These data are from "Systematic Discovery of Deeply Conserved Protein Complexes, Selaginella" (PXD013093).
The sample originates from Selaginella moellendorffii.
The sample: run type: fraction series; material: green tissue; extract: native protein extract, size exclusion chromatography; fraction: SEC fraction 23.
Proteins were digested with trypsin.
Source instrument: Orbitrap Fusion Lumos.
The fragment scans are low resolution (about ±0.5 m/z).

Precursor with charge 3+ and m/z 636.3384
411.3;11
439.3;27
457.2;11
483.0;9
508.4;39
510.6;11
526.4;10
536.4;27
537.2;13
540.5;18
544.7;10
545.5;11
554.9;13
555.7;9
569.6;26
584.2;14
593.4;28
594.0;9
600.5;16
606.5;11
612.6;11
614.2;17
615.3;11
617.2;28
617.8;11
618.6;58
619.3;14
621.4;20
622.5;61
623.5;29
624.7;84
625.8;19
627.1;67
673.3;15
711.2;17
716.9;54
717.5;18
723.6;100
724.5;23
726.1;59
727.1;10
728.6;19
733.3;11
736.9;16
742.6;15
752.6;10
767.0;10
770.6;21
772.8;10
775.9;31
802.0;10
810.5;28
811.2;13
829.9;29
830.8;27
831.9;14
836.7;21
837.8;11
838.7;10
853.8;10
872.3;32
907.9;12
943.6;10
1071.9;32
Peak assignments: 411.3 -> y3; 508.4 -> y4; 622.5 -> y5; 723.6 -> y6; 836.7 -> y7; 569.6 -> y10(2+); 726.1 -> y13(2+); 775.9 -> y14(2+); 770.6 -> b7; 1071.9 -> b10; 536.4 -> b10(2+); 526.4 -> b5-H2O; 752.6 -> b7-H2O; 872.3 -> b16-H2O(2+); 742.6 -> a7; 623.5 -> y5 isotope; 724.5 -> y6 isotope; 837.8 -> y7 isotope
Ranking:
- EDLVSLITEALTNPTYK: 99%
Molecular formula: C85H139N19O30; Calculated mass: 1905.9935 Da; Mass error: -0.1 ppm; Bonds covered: 8 of 16; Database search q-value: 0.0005; Neutral mass: 1905.993 Da; Order not fixed by the main ion series: E1-L3, S5-I7, T8-A10, T15-K17